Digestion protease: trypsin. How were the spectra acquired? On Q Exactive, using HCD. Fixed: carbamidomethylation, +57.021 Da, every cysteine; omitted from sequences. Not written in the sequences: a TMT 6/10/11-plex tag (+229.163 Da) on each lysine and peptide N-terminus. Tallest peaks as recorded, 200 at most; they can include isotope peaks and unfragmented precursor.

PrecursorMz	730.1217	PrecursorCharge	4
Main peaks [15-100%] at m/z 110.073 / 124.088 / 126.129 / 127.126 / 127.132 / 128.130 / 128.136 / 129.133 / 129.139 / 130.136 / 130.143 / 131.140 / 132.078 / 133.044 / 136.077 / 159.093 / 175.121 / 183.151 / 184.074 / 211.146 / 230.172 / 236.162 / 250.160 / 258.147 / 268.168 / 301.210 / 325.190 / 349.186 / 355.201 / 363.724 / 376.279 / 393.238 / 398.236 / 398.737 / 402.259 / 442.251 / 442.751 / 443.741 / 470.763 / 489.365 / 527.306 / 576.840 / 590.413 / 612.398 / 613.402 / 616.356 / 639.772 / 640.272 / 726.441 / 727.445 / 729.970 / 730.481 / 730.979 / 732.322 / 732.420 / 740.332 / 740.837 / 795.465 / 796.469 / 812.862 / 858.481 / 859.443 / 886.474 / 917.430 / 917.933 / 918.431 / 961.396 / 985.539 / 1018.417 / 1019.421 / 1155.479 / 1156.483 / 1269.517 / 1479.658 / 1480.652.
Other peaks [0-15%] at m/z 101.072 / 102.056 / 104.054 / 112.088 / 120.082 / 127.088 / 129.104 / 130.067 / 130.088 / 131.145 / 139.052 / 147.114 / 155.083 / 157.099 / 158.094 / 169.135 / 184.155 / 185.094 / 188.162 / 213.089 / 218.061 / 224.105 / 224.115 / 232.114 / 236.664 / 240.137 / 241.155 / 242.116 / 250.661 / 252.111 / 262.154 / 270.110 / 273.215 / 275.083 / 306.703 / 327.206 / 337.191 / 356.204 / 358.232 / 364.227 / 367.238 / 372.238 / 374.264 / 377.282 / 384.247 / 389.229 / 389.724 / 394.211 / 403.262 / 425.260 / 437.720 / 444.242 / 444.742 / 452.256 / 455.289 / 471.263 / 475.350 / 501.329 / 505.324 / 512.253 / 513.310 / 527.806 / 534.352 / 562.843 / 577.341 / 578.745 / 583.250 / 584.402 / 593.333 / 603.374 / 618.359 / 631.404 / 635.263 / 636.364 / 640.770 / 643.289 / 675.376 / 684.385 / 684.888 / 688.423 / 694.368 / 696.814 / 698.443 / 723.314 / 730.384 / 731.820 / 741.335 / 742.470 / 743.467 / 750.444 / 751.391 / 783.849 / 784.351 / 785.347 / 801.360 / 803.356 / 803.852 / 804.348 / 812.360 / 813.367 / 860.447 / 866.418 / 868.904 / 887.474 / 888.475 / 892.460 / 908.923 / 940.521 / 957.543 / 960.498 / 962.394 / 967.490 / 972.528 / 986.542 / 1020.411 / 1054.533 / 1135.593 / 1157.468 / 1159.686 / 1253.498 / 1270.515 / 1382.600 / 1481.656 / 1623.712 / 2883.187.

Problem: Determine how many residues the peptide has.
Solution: A total of 25 residues.

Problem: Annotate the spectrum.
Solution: 175.121 y1, 262.154 y2, 349.186 y3, 512.253 y4, 643.289 y5, 801.360 y7, 961.396 y8, 1018.417 y9, 1155.479 y10, 1269.517 y11, 635.263 y11^2+, 1382.600 y12, 1479.658 y13, 740.332 y13^2+, 783.849 y14^2+, 1623.712 y15, 812.360 y15^2+, 868.904 y16^2+, 917.430 y17^2+, 301.210 b1, 402.259 b2, 612.398 b4, 726.441 b5, 886.474 b6, 985.539 b7, 158.094 y1-17, 731.820 y13-17^2+, 803.356 y15-18^2+, 803.852 y15-17^2+, 908.923 y17-17^2+, 384.247 b2-18, 273.215 a1, 374.264 a2, 584.402 a4, 698.443 a5, 858.481 a6, 957.543 a7, 224.105 GSP-18 internal, 240.137 LGS-18 internal, 242.116 GSP internal, 258.147 LGS internal, 268.168 PLG internal, 275.083 GCG internal, 325.190 PLN internal, 355.201 PLGS internal, 367.238 VPLG internal, 452.256 PLGSP internal, 104.054 immonium M, 110.073 immonium H, 112.088 immonium R-17, 133.044 immonium C(cam), 136.077 immonium Y, 230.172 cleaved tag, 126.129 tag reporter, 127.126 tag reporter, 127.132 tag reporter, 128.130 tag reporter, 128.136 tag reporter, 129.133 tag reporter, 129.139 tag reporter, 130.136 tag reporter, 130.143 tag reporter, 131.140 tag reporter, 131.145 tag reporter, 356.204 PLGS internal iso1, 403.262 b2 iso1, 613.402 b4 iso1, 727.445 b5 iso1, 740.837 y13^2+ iso1, 741.335 y13^2+ iso2, 784.351 y14^2+ iso1, 804.348 y15-17^2+ iso1, 812.862 y15^2+ iso1, 813.367 y15^2+ iso2, 887.474 b6 iso1, 888.475 b6 iso2, 917.933 y17^2+ iso1, 918.431 y17^2+ iso2, 962.394 y8 iso1, 986.542 b7 iso1, 1019.421 y9 iso1, 1156.483 y10 iso1, 1270.515 y11 iso1, 1480.652 y13 iso1, 1481.656 y13 iso2

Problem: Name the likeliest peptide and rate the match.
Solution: ATPLNCVVPLGSPLNHGCGTMYSSR, near certain, 99%